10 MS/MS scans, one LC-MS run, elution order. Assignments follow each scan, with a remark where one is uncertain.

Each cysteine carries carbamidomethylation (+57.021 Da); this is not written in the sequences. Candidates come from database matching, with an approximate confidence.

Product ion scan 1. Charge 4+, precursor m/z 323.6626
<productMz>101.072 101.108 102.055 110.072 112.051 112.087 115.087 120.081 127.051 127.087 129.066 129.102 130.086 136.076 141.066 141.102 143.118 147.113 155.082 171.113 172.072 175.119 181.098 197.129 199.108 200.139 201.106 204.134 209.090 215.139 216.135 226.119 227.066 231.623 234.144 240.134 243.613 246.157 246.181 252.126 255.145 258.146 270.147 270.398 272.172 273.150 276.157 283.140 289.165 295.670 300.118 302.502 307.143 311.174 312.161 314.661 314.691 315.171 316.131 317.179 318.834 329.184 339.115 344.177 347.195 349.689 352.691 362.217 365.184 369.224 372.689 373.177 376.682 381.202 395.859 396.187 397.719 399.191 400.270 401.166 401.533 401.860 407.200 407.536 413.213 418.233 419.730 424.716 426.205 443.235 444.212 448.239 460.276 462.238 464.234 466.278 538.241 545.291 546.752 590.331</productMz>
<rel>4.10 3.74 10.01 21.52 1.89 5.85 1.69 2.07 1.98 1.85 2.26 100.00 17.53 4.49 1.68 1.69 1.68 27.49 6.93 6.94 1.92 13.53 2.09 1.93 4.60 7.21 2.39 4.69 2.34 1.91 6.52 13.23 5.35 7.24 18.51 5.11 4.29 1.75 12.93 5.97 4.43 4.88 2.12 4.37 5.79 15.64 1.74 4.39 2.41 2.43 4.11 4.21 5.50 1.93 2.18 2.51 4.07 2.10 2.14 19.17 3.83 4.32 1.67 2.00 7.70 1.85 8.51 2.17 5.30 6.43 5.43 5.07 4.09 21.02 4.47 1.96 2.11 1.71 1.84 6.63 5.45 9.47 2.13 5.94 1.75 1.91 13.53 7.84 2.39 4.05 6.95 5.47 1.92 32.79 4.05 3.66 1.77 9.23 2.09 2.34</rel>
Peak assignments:
m/z 147.113: y1+
m/z 234.144: y2+
m/z 365.184: y3+
m/z 462.238: y4+
m/z 231.623: y4++
m/z 590.331: y5+
m/z 295.670: y5++
m/z 352.691: y6++
m/z 381.202: y7++
m/z 424.716: y8++
m/z 546.752: y10++
m/z 407.536: y11+++
m/z 200.139: b2+
m/z 329.184: b3+
m/z 444.212: b4+
m/z 464.234: b9++
m/z 129.102: y1-H2O+
m/z 130.086: y1-NH3+
m/z 216.135: y2-H2O+
m/z 344.177: y6-NH3++
m/z 372.689: y7-NH3++
m/z 538.241: y10-NH3++
m/z 311.174: b3-H2O+
m/z 316.131: int(PMS)
m/z 101.108: immonium K
m/z 102.055: immonium E
Rank 1: AKEDSGNKPMSK (firm, 99%)
Precursor mass error: -1.9 ppm

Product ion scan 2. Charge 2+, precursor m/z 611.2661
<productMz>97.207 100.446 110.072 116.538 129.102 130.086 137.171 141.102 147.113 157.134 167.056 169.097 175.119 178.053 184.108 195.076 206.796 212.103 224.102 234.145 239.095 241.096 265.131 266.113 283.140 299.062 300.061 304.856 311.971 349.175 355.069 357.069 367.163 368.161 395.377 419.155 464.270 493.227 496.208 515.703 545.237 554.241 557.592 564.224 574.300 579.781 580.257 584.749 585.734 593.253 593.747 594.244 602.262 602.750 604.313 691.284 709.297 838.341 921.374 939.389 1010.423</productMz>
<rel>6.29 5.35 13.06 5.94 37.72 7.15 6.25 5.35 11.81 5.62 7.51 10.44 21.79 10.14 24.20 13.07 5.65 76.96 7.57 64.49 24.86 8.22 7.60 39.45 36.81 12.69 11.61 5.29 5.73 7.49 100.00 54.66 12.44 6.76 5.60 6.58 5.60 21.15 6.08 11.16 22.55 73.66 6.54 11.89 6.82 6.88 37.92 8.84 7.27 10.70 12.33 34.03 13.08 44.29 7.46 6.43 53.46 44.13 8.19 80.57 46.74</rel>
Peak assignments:
m/z 147.113: y1+
m/z 234.145: y2+
m/z 349.175: y3+
m/z 493.227: y5+
m/z 580.257: y6+
m/z 709.297: y7+
m/z 838.341: y8+
m/z 939.389: y9+
m/z 1010.423: y10+
m/z 554.241: y11++
m/z 212.103: b2+
m/z 283.140: b3+
m/z 129.102: y1-H2O+
m/z 130.086: y1-NH3+
m/z 691.284: y7-H2O+
m/z 921.374: y9-H2O+
m/z 545.237: y11-H2O++
m/z 195.076: b2-NH3+
m/z 265.131: b3-H2O+
m/z 266.113: b3-NH3+
m/z 367.163: b4-NH3+
m/z 496.208: b5-NH3+
m/z 184.108: a2+
m/z 602.262: parent-H2O++
m/z 602.750: parent-NH3++
m/z 141.102: int(PA-CO)
m/z 169.097: int(PA)
Rank 1: NPATEESGSDSK (firm, 99%)
Precursor mass error: +1.6 ppm

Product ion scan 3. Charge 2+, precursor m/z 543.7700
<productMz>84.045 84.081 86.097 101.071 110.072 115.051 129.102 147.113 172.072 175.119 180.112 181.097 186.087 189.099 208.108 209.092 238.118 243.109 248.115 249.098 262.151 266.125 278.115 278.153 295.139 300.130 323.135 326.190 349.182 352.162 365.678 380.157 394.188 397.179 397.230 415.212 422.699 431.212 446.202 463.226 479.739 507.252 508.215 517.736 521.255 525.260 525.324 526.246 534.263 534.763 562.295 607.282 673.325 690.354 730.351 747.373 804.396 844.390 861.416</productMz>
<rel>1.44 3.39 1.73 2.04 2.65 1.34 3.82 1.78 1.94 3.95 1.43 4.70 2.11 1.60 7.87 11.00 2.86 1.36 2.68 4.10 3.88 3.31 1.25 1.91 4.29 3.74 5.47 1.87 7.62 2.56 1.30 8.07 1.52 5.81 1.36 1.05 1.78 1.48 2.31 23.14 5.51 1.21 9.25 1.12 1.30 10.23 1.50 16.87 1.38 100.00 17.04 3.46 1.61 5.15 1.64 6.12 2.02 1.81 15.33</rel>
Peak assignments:
m/z 175.119: y1+
m/z 262.151: y2+
m/z 349.182: y3+
m/z 463.226: y4+
m/z 562.295: y5+
m/z 690.354: y6+
m/z 747.373: y7+
m/z 804.396: y8+
m/z 861.416: y9+
m/z 431.212: y9++
m/z 479.739: y10++
m/z 397.179: b5+
m/z 446.202: y4-NH3+
m/z 673.325: y6-NH3+
m/z 730.351: y7-NH3+
m/z 365.678: y7-NH3++
m/z 394.188: y8-NH3++
m/z 844.390: y9-NH3+
m/z 422.699: y9-NH3++
m/z 208.108: b2-H2O+
m/z 209.092: b2-NH3+
m/z 323.135: b4-NH3+
m/z 380.157: b5-NH3+
m/z 508.215: b6-NH3+
m/z 607.282: b7-NH3+
m/z 101.071: a1+
m/z 534.763: parent-H2O++
m/z 115.051: int(GG)
m/z 172.072: int(GGG)
m/z 186.087: int(GQ)
m/z 243.109: int(GGQ)
m/z 300.130: int(GGGQ)
m/z 84.045: immonium Q-NH3
Rank 1: QPGGGQVNSSR (firm, 99%)
Precursor mass error: +3.7 ppm

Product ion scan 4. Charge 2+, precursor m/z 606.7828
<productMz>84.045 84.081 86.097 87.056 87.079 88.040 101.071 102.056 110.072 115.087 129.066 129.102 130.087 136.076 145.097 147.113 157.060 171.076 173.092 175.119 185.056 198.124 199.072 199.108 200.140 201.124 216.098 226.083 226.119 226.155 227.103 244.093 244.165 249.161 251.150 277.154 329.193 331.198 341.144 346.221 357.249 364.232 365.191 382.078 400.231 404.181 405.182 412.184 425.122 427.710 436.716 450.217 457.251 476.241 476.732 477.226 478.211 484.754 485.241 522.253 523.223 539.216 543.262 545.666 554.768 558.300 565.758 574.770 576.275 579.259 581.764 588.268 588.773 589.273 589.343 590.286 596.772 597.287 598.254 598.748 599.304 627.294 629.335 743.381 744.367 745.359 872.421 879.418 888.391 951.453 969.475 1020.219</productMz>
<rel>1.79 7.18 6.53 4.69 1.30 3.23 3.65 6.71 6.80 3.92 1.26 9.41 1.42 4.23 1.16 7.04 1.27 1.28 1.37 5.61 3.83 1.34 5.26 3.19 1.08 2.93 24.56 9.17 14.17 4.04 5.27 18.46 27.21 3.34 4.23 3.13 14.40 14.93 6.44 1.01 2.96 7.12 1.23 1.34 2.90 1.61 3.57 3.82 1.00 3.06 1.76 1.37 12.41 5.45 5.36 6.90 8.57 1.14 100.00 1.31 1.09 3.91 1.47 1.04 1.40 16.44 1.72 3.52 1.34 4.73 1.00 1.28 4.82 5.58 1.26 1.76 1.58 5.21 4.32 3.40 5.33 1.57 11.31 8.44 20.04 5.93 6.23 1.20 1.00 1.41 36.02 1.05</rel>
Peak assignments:
m/z 175.119: y1+
m/z 329.193: y3+
m/z 400.231: y4+
m/z 457.251: y5+
m/z 558.300: y6+
m/z 629.335: y7+
m/z 744.367: y8+
m/z 872.421: y9+
m/z 436.716: y9++
m/z 969.475: y10+
m/z 485.241: y10++
m/z 244.093: b2+
m/z 341.144: b3+
m/z 427.710: y9-H2O++
m/z 951.453: y10-H2O+
m/z 476.241: y10-H2O++
m/z 476.732: y10-NH3++
m/z 226.083: b2-H2O+
m/z 87.056: a1+
m/z 216.098: a2+
m/z 129.066: int(GA)
m/z 145.097: int(AT-CO)
m/z 173.092: int(AT)
m/z 198.124: int(PQ-CO)
m/z 199.108: int(EP-CO)
m/z 226.119: int(PQ)
m/z 227.103: int(EP)
m/z 412.184: int(PQN(+0.98)A)
m/z 84.045: immonium E-H2O
m/z 101.071: immonium Q
m/z 102.056: immonium E
Rank 1: NEPQN(+0.98)ATGAPGR (fair, 75%); NEPQ(+0.98)NATGAPGR (speculative, 25%)

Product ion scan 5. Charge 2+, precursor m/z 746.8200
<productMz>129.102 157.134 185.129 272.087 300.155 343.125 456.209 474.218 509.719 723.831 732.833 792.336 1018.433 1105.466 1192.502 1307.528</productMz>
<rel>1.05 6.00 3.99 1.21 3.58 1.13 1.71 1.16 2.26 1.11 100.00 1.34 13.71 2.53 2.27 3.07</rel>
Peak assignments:
m/z 792.336: y7+
m/z 1018.433: y9+
m/z 509.719: y9++
m/z 1105.466: y10+
m/z 1192.502: y11+
m/z 1307.528: y12+
m/z 185.129: b2+
m/z 300.155: b3+
m/z 474.218: b5+
m/z 129.102: y1-H2O+
m/z 456.209: b5-H2O+
m/z 157.134: a2+
Rank 1: ALDSSPEANTEDDK picked at isotope +1 (good, 90%)

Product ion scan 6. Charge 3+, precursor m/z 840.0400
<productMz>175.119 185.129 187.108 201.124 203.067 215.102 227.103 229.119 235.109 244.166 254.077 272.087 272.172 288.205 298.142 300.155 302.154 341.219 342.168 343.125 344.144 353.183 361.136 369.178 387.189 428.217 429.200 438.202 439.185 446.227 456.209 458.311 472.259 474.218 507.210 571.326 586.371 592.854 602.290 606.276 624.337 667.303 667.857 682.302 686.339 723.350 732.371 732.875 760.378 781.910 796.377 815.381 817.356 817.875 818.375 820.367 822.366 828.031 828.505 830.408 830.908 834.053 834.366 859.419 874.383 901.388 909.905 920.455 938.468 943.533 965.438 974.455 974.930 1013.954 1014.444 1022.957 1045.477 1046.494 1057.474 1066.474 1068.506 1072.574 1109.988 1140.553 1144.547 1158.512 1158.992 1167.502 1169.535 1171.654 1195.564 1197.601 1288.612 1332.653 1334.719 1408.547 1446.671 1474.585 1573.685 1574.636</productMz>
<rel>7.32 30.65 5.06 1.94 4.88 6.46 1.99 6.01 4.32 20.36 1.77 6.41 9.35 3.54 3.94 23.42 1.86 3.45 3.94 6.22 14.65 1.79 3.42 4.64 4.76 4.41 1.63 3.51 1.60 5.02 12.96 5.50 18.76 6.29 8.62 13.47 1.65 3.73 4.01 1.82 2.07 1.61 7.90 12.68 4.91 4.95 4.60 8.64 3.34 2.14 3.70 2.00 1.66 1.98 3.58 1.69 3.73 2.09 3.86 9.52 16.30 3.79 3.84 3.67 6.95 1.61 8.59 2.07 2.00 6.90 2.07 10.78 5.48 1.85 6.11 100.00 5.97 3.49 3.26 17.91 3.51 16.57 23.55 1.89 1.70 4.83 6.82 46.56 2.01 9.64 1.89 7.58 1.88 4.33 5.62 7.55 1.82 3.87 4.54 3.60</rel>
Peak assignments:
m/z 244.166: y2+
m/z 472.259: y4+
m/z 571.326: y5+
m/z 1045.477: y9+
m/z 1288.612: y11+
m/z 817.356: y14++
m/z 874.383: y15++
m/z 909.905: y16++
m/z 1022.957: y18++
m/z 1066.474: y19++
m/z 1109.988: y20++
m/z 1167.502: y21++
m/z 185.129: b2+
m/z 300.155: b3+
m/z 387.189: b4+
m/z 474.218: b5+
m/z 901.388: y16-NH3++
m/z 1013.954: y18-H2O++
m/z 1014.444: y18-NH3++
m/z 1057.474: y19-H2O++
m/z 1158.992: y21-NH3++
m/z 369.178: b4-H2O+
m/z 456.209: b5-H2O+
m/z 682.302: b7-H2O+
m/z 446.227: a5+
m/z 834.366: parent-NH3+++
m/z 187.108: int(DV-CO)
m/z 201.124: int(LD-CO)
m/z 203.067: int(DS)
m/z 215.102: int(DV)
m/z 227.103: int(PE)
m/z 229.119: int(LD)
m/z 298.142: int(PEA)
m/z 344.144: int(EDV)
Rank 1: ALDSSPEANTEDDKTEEDVPMPK (firm, 99%)
Precursor mass error: -3.3 ppm

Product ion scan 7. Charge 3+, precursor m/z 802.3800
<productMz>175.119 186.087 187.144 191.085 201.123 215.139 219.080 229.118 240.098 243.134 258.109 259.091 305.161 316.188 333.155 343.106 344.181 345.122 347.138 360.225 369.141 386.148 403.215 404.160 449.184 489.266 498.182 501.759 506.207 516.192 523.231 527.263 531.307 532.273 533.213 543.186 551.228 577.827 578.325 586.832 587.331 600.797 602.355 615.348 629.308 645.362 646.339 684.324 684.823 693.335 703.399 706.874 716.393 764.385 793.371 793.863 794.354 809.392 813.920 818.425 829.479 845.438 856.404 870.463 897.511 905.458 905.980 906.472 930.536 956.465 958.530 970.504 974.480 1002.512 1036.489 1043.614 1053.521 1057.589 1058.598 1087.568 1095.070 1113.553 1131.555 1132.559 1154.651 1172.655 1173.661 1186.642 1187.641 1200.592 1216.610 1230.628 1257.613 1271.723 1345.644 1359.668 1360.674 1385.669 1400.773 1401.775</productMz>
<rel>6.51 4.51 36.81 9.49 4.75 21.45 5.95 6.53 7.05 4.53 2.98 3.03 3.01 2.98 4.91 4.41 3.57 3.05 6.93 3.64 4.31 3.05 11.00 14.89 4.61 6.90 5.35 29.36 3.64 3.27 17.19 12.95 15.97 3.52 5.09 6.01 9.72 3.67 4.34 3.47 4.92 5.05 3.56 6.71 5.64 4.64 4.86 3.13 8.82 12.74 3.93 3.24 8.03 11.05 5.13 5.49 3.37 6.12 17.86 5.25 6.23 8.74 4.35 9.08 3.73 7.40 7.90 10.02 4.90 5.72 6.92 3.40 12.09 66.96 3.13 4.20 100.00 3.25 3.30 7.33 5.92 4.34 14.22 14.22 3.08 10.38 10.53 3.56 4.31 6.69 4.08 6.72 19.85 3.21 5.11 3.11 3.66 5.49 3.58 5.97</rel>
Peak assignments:
m/z 175.119: y1+
m/z 403.215: y3+
m/z 531.307: y4+
m/z 646.339: y5+
m/z 809.392: y6+
m/z 956.465: y7+
m/z 1053.521: y8+
m/z 527.263: y8++
m/z 1200.592: y9+
m/z 600.797: y9++
m/z 1257.613: y10+
m/z 629.308: y10++
m/z 1385.669: y11+
m/z 693.335: y11++
m/z 533.213: b6+
m/z 1036.489: y8-NH3+
m/z 684.324: y11-H2O++
m/z 684.823: y11-NH3++
m/z 793.371: y13-H2O++
m/z 793.863: y13-NH3++
m/z 516.192: b6-NH3+
m/z 333.155: int(QGF)
m/z 347.138: int(SMQ)
m/z 404.160: int(SMQG)
Rank 1: SSATN(+0.98)ALRSMQGFPFYDKPMR (good, 85%)
Precursor mass error: -5.1 ppm

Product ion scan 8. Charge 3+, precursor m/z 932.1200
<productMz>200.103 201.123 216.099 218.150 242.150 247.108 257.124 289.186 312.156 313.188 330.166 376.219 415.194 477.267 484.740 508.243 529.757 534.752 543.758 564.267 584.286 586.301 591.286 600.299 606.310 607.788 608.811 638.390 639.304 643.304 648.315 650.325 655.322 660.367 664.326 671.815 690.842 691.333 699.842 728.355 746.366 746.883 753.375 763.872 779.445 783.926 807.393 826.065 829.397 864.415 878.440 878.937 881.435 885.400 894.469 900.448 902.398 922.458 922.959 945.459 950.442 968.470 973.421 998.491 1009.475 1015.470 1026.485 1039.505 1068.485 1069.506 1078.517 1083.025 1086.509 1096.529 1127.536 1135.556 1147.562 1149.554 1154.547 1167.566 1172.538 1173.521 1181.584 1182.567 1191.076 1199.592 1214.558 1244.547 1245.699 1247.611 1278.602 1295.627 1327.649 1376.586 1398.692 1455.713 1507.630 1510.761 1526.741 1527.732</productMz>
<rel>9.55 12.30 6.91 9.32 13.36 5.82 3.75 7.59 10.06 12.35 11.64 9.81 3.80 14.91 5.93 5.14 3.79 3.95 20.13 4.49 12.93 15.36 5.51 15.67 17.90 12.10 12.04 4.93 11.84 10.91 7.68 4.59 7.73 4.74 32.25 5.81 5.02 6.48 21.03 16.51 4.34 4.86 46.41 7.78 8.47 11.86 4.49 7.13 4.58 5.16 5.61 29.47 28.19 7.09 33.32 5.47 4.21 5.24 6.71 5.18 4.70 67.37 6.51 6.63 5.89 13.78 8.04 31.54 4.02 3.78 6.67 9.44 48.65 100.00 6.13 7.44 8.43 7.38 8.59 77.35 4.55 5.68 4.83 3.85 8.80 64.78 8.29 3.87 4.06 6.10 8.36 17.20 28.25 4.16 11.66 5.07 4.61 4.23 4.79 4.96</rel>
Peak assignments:
m/z 218.150: y2+
m/z 289.186: y3+
m/z 376.219: y4+
m/z 477.267: y5+
m/z 606.310: y6+
m/z 753.375: y7+
m/z 881.435: y8+
m/z 968.470: y9+
m/z 484.740: y9++
m/z 1039.505: y10+
m/z 1096.529: y11+
m/z 1167.566: y12+
m/z 584.286: y12++
m/z 1295.627: y13+
m/z 648.315: y13++
m/z 1026.485: y20++
m/z 1083.025: y21++
m/z 1191.076: y23++
m/z 1247.611: y24++
m/z 201.123: y2-NH3+
m/z 864.415: y8-NH3+
m/z 1078.517: y11-H2O+
m/z 1149.554: y12-H2O+
m/z 1278.602: y13-NH3+
m/z 639.304: y13-H2O++
m/z 1182.567: b10-H2O+
m/z 1086.509: b20-NH3++
m/z 200.103: int(QA)
m/z 216.099: int(SQ)
m/z 242.150: int(LQ)
m/z 257.124: int(QAG)
m/z 312.156: int(LSE-H2O)
m/z 313.188: int(ALQ)
m/z 330.166: int(LSE)
Rank 1: (+43.01)-Q(+0.98)KLSELDDRADALQAGASQFETSAAK (tentative, 45%); (+43.01)-QKLSELDDRADALQAGASQFETSAAK picked at isotope +1 (tentative, 40%); Q(+0.98)K(+43.01)LSELDDRADALQAGASQFETSAAK (speculative, 10%)

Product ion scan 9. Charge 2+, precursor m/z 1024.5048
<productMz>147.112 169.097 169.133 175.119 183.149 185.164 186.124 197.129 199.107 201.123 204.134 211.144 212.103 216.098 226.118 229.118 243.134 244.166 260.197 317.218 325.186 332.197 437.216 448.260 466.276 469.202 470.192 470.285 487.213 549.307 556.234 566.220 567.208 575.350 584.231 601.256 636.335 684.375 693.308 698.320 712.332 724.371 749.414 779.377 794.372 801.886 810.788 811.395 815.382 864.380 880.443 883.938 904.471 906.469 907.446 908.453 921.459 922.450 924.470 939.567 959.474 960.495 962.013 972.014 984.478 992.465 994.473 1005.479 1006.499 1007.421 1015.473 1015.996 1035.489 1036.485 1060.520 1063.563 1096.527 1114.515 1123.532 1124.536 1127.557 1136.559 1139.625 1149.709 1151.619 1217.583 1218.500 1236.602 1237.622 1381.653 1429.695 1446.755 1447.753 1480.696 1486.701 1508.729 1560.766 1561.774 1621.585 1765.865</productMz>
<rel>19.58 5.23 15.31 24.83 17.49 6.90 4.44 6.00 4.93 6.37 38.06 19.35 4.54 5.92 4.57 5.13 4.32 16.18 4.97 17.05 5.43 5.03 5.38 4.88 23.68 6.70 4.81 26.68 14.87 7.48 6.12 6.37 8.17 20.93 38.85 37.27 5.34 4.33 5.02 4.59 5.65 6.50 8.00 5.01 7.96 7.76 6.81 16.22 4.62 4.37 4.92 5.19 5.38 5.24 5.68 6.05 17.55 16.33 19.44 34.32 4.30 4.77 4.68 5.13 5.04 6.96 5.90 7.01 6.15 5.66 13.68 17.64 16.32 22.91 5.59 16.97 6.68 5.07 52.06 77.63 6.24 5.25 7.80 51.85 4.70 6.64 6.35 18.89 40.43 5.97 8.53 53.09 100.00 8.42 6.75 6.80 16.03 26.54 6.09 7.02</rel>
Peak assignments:
m/z 147.112: y1+
m/z 204.134: y2+
m/z 317.218: y3+
m/z 448.260: y4+
m/z 549.307: y5+
m/z 636.335: y6+
m/z 749.414: y7+
m/z 921.459: y9+
m/z 1036.485: y10+
m/z 1123.532: y11+
m/z 1236.602: y12+
m/z 1446.755: y14+
m/z 1560.766: y15+
m/z 487.213: b5+
m/z 601.256: b6+
m/z 698.320: b7+
m/z 811.395: b8+
m/z 924.470: b9+
m/z 186.124: y2-H2O+
m/z 469.202: b5-H2O+
m/z 470.192: b5-NH3+
m/z 584.231: b6-NH3+
m/z 794.372: b8-NH3+
m/z 906.469: b9-H2O+
m/z 907.446: b9-NH3+
m/z 994.473: b10-NH3+
m/z 1480.696: b15-H2O+
m/z 1015.473: parent-NH3++
m/z 325.186: int(NPL)
m/z 908.453: b9-NH3+ isotope
m/z 1124.536: y11+ isotope
m/z 1447.753: y14+ isotope
m/z 1561.774: y15+ isotope
Rank 1: VGDSQNPLLSDGDLSTMIGK picked at isotope +1 (good, 90%)

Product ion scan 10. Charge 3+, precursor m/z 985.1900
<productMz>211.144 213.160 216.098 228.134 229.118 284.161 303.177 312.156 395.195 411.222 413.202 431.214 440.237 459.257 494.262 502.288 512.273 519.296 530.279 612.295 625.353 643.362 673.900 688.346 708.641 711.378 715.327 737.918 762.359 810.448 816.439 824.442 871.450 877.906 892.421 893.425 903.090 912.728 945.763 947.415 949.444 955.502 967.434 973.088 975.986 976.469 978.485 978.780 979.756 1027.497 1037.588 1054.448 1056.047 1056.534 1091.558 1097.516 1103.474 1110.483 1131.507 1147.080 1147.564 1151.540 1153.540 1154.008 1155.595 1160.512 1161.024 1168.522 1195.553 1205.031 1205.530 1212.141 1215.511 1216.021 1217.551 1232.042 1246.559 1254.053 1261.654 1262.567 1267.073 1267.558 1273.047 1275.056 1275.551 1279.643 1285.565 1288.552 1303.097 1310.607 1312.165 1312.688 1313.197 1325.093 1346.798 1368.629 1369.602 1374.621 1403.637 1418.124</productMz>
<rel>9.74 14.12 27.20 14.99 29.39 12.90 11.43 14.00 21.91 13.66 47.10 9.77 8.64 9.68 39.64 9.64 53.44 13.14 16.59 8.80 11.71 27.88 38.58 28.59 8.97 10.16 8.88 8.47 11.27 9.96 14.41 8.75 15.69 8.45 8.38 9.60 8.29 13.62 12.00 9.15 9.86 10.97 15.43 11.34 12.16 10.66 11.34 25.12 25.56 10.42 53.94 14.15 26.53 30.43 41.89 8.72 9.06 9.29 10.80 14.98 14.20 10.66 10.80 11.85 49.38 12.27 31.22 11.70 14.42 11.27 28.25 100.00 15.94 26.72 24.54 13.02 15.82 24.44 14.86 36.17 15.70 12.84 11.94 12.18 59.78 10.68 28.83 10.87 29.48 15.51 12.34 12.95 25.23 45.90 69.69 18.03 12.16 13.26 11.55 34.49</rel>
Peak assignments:
m/z 303.177: y2+
m/z 440.237: y3+
m/z 711.378: y6+
m/z 810.448: y7+
m/z 1037.588: y10+
m/z 519.296: y10++
m/z 1346.798: y13+
m/z 673.900: y13++
m/z 737.918: y14++
m/z 1056.047: y20++
m/z 1091.558: y21++
m/z 1155.595: y22++
m/z 1212.141: y23++
m/z 1261.654: y24++
m/z 229.118: b2+
m/z 431.214: b4+
m/z 530.279: b5+
m/z 643.362: b6+
m/z 1147.080: y22-NH3++
m/z 312.156: b3-H2O+
m/z 413.202: b4-H2O+
m/z 512.273: b5-H2O+
m/z 625.353: b6-H2O+
m/z 824.442: b8-H2O+
m/z 1027.497: b10-NH3+
m/z 502.288: a5+
m/z 228.134: int(GGI)
Rank 1: EVTTVLQADSAEYAQPLVGGIVGTLHQR picked at isotope +1 (good, 90%)

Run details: The origin of the sample is Homo sapiens. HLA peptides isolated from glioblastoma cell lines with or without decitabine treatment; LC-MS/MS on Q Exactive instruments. Experimental condition: material: glioblastoma cell line cells. Fragmentation | HCD.